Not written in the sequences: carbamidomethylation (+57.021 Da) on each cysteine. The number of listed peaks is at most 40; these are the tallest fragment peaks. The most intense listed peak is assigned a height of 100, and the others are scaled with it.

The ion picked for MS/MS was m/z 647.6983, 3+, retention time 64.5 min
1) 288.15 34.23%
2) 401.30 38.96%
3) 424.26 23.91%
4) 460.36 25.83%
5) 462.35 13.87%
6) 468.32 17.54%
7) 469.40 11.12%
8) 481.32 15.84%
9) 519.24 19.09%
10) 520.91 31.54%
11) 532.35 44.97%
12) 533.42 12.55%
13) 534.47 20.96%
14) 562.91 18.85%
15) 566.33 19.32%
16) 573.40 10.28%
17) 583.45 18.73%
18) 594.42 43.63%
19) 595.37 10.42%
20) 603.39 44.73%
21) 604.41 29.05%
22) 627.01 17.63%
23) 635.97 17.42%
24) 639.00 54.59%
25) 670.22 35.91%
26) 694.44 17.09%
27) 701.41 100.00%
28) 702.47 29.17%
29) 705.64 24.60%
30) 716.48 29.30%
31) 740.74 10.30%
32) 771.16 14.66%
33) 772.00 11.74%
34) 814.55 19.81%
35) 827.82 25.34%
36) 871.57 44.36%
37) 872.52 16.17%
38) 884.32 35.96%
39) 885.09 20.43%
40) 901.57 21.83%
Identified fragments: y2 = 288.15, y3 = 401.30, b4 = 468.32, b9(2+) = 520.91, y4 = 532.35, y4 isotope = 533.42, y5 = 603.39, b12(2+) = 670.22, b6 = 694.44, b13(2+) = 705.64, y6 = 716.48, b14(2+) = 771.16, b16(2+) = 884.32, y8 = 901.57
Likeliest peptide: RVIVPEMNTGQLAMLLR (confident)
Modifications: none
Elemental formula: C84H149N25O23S2
Theoretical neutral mass: 1940.0700 Da
Mass error: +1.6 ppm
Matched intensity: 38%
Observed mass: 1940.073 Da

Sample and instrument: Origin (species): Cutibacterium granulosum DSM 20700. Digestion: trypsin. Instrument and fragmentation method: Orbitrap Fusion Lumos, CID. Fragments were measured at unit resolution, so match them within 0.5 m/z.